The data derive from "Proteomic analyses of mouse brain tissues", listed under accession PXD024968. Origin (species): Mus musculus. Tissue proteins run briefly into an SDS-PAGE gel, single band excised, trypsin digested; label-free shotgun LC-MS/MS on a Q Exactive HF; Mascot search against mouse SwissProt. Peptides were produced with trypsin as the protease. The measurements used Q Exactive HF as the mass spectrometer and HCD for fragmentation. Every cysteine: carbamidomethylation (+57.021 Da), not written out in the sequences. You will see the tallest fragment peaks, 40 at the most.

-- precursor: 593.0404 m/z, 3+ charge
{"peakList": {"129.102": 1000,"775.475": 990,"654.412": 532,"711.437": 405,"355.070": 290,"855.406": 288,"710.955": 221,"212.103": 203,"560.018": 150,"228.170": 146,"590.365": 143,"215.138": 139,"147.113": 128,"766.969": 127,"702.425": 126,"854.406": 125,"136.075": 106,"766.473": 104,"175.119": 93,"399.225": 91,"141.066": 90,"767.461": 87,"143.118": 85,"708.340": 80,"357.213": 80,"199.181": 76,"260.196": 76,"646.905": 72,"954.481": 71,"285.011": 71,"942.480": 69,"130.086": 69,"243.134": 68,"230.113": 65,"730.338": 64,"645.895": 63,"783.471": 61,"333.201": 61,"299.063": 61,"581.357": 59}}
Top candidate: VKELPVTLLRPLRDK
Match probability: 0.90
Chemical formula: C81H145N23O21; Precursor error: +0.5 ppm; Cleavages seen: 6 of 14; Measured neutral mass: 1776.099 Da
Assigned peaks:
* 129.102 = y1-H2O
* 130.086 = y1-NH3
* 147.113 = y1
* 228.170 = b2
* 357.213 = b3
* 560.018 = y14 3+
* 645.895 = y11-NH3 2+
* 654.412 = y11 2+
* 710.955 = y12 2+
* 766.473 = y6-H2O
* 767.461 = b7
* 775.475 = y13 2+